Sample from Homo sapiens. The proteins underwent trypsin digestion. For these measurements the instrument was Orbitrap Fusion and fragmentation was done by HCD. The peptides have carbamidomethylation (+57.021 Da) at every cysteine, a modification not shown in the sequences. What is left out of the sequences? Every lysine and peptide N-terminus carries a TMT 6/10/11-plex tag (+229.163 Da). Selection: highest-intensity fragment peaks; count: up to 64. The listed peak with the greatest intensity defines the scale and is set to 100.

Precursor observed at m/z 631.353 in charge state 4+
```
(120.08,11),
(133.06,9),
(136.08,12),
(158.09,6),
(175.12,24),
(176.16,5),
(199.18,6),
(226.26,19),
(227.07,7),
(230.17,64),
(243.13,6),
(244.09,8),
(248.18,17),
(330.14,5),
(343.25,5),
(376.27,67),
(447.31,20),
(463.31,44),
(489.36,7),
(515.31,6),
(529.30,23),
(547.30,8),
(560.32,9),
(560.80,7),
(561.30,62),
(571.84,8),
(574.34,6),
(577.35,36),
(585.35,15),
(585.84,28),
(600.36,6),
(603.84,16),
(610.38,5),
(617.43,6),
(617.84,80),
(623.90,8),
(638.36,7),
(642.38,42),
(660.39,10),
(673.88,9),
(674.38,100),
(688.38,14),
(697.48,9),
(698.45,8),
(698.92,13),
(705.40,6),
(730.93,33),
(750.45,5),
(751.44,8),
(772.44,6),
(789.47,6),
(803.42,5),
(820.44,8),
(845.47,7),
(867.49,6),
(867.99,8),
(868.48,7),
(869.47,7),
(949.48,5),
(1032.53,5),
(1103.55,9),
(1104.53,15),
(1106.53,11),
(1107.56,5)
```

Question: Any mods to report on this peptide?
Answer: Yep: oxidation on M2.

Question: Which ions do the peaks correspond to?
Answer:
cleaved tag: 230.17
int(EI): 243.13
int(DQ): 244.09
int(QNS): 330.14
y1: 376.27
y2: 463.31
y3-NH3: 560.32
b5 2+: 561.30
y3: 577.35
b6 2+: 617.84
b7 2+: 674.38
y4-NH3: 688.38
y4: 705.40
b8 2+: 730.93
y5-NH3: 803.42
y5: 820.44
y6: 949.48

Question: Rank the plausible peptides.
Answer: KM[Oxidation]EEEILLLEDQNSK
Confidence: 0.99
Next best: none found

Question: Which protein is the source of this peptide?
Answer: Myosin-10 (MYH10, P35580), residues 982 to 996.

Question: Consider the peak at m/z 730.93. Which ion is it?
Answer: Ion: b8 2+. m/z: 730.93. Corresponds to the first 8 residues (KMEEEILL), charge 2+.

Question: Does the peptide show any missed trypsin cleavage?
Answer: 1, C-terminal to K1.